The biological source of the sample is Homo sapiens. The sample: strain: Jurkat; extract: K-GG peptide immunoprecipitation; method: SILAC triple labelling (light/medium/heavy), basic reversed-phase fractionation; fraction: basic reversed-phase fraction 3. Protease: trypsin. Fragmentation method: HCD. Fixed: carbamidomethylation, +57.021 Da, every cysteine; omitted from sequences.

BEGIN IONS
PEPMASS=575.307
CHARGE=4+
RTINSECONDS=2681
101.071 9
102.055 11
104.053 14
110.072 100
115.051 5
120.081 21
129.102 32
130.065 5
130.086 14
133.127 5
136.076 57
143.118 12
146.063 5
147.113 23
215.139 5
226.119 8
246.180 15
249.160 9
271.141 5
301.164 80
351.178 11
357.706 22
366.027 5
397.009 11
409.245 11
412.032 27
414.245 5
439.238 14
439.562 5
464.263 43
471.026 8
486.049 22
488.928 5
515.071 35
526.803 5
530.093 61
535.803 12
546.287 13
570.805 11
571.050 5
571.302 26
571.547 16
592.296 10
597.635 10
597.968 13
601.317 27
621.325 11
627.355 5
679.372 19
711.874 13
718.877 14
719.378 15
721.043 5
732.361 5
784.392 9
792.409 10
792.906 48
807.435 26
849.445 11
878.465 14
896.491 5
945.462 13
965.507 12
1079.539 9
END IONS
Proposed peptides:
* HGGVIHIYVDKNSAQGNVYVK, probability 99%
Molecular formula: C103H160N30O30 | Intensity explained: 60% | From protein: RNA-binding protein 39 (RBM39, Q14498) | Measured neutral mass: 2297.199 Da
Matched peaks: 110.07 is immonium H, 301.16 is b6 2+, 136.08 is immonium Y, 792.91 is y14 2+, 464.26 is b5, 129.10 is y1-H2O, 601.32 is b6, 807.44 is y7, 147.11 is y1, 357.71 is b7 2+, 679.37 is y6, 246.18 is y2, 878.47 is y8, 130.09 is y1-NH3, 439.24 is b8 2+, 597.97 is b17 3+ isotope, 546.29 is b10 2+, 965.51 is y9, 849.45 is y15 2+, 351.18 is b4, 409.25 is y3, 570.81 is parent-H2O 4+, 597.64 is b17 3+, 1079.54 is y10, 101.07 is immonium Q, 784.39 is y14-NH3 2+, 721.04 is y20 3+, 571.05 is parent-NH3 4+, 271.14 is internal-GNV, 115.05 is internal-GG